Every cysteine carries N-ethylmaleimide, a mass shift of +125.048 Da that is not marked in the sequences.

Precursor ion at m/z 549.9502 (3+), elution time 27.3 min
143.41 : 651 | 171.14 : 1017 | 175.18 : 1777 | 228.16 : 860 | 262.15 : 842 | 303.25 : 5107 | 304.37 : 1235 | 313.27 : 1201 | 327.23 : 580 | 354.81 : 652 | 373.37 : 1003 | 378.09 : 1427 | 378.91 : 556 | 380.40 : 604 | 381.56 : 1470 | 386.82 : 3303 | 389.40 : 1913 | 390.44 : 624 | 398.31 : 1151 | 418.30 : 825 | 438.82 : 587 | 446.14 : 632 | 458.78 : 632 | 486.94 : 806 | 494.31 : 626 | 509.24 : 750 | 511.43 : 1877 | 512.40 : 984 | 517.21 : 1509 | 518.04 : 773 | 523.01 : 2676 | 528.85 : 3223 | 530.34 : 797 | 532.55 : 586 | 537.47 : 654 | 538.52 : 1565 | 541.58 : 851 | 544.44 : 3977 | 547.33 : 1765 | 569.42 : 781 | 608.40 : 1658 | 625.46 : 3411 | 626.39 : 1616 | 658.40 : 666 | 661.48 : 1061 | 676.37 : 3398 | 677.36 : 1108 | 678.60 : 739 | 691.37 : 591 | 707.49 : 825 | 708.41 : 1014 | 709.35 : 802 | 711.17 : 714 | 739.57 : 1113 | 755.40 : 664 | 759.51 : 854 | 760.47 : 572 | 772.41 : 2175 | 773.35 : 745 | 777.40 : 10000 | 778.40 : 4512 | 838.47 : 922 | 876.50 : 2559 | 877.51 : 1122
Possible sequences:
1. (+42.01)-KGVAINM(+15.99)VTEEDKR (probable, 90%)
Explained intensity: 64%; Bonds covered: 13 of 13; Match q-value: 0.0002; Order not shown by the fragments: none
Interpreted peaks: 777.40 = y6, 303.25 = y2, 778.40 = y6+i, 625.46 = b6, 676.37 = y5, 386.82 = b7(2+), 876.50 = y7, 772.41 = b7, 389.40 = y6(2+), 511.43 = b5, 175.18 = y1, 547.33 = y4, 608.40 = b6-NH3, 626.39 = b6+i, 313.27 = b6(2+), 398.31 = b4, 877.51 = y7+i, 739.57 = y13(2+), 677.36 = y5+i, 661.48 = y11(2+), 171.14 = b1, 228.16 = b2, 418.30 = y3, 486.94 = b9(2+), 530.34 = y4-NH3, 569.42 = y9(2+), 773.35 = b7+i, 711.17 = y12(2+), 658.40 = y5-H2O, 755.40 = b7-NH3, 494.31 = b5-NH3, 438.82 = y7(2+), 327.23 = b3

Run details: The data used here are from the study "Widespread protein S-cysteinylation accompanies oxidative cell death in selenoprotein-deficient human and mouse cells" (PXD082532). The study's record names Homo sapiens and Mus musculus. Sample conditions: extract: in-gel tryptic digest. Proteins were proteolysed with trypsin. The peptide ions were fragmented by HCD; the mass spectrometer was Orbitrap Fusion Lumos. The fragment scans are low resolution (about ±0.5 m/z).